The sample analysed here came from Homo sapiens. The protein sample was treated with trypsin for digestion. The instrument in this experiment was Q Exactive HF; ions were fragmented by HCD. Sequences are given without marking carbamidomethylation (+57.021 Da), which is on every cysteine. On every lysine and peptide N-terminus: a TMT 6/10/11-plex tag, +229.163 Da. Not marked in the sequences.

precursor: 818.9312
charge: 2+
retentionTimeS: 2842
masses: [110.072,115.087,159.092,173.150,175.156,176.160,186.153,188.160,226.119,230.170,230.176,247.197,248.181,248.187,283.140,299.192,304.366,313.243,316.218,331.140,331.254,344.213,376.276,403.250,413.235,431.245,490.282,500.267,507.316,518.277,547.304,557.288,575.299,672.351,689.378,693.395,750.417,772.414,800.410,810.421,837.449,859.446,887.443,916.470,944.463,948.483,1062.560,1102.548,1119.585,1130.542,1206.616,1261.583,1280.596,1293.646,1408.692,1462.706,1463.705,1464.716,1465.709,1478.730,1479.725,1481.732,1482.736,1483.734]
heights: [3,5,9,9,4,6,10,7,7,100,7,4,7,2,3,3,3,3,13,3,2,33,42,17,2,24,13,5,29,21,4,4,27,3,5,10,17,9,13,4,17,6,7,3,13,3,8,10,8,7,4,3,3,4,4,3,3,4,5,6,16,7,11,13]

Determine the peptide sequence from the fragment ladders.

The precursor sits at m/z 818.9312 with charge 2+, so the neutral mass is 1635.848 Da.

Here is the y series, read from the C-terminus and starting from water plus a proton (19.018):
y1 376.276: +357.258 = K(+229.16)
y2 507.316: +131.040 = M
y3 693.395: +186.079 = W
y4 750.417: +57.022 = G
y5 837.449: +87.032 = S
y7 1062.560: +225.111 = possibly P + Q
y8 1119.585: +57.025 = G
y9 1206.616: +87.031 = S
y10 1293.646: +87.030 = S
Interval from the last y ion to the full peptide (MH+): 343.21 = N with the terminal +229.16

From the N-terminus, the b series, with one proton (1.007) as its origin:
b1 344.213: +343.206 = N with the terminal +229.16
b2 431.245: +87.032 = S
b3 518.277: +87.032 = S
b4 575.299: +57.022 = G
b5 672.351: +97.052 = P
b6 800.410: +128.059 = Q
b7 887.443: +87.033 = S
b8 944.463: +57.020 = G
b9 1130.542: +186.079 = W
b10 1261.583: +131.041 = M
Going from the last b ion to the whole peptide (MH+ minus water): 357.26 = K(+229.16)

Assigned peptide NSSGPQSGWMK, theoretical mass 1635.844 Da.

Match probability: 99%
Annotation:
mz,ion
159.092,imm W
226.119,internal-PQ
230.170,cleaved tag
283.140,internal-GPQ
316.218,a1
331.140,internal-SGW
344.213,b1
376.276,y1
403.250,a2
413.235,b2-18
431.245,b2
490.282,a3
500.267,b3-18
507.316,y2
518.277,b3
547.304,a4
557.288,b4-18
575.299,b4
672.351,b5
693.395,y3
750.417,y4
772.414,a6
800.410,b6
810.421,prec-17^2
837.449,y5
859.446,a7
887.443,b7
916.470,a8
944.463,b8
948.483,y6-17
1062.560,y7
1102.548,y8-17
1119.585,y8
1130.542,b9
1206.616,y9
1261.583,b10
1293.646,y10